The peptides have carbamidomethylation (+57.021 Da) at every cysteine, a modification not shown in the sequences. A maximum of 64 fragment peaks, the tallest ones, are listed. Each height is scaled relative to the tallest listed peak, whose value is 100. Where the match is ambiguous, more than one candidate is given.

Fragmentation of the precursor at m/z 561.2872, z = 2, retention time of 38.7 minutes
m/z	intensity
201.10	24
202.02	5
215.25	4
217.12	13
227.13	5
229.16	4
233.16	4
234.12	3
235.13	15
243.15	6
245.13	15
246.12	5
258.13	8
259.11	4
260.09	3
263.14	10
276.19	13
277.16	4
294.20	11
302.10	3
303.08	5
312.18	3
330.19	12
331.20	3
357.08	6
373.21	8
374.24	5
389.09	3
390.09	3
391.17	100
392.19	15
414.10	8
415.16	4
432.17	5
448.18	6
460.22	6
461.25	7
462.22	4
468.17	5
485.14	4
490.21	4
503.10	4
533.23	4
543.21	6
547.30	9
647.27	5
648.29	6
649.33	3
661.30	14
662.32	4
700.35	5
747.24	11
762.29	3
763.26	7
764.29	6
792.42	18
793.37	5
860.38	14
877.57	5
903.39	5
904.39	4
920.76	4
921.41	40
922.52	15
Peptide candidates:
1. SIEMNGVPFK 0.99
Mods: none; Elemental formula: C50H80N12O15S; Calculated monoisotopic mass: 1120.5587 Da; Intensity explained: 53%; Bonds covered: 7 of 9; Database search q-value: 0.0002; Organism: Bacillus subtilis
Labelled peaks: b(2) at 201.10; y(2)-H2O at 276.19; y(2) at 294.20; a(3) at 302.10; b(3)-H2O at 312.18; b(3) at 330.19; y(3)-H2O at 373.21; y(3) at 391.17; y(3) iso1 at 392.19; y(4) at 490.21; y(5) at 547.30; y(6) at 661.30; y(6) iso1 at 662.32; y(7) at 792.42; y(7) iso1 at 793.37; y(8)-H2O at 903.39; y(8) at 921.41; y(8) iso1 at 922.52

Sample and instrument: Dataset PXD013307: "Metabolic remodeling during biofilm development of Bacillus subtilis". The origin of the sample is Bacillus subtilis subsp. subtilis NCIB 3610 = ATCC 6051 = DSM 10. The digest was prepared with trypsin. Fragmentation type: HCD. MS2 resolution: low (0.5 m/z tolerance).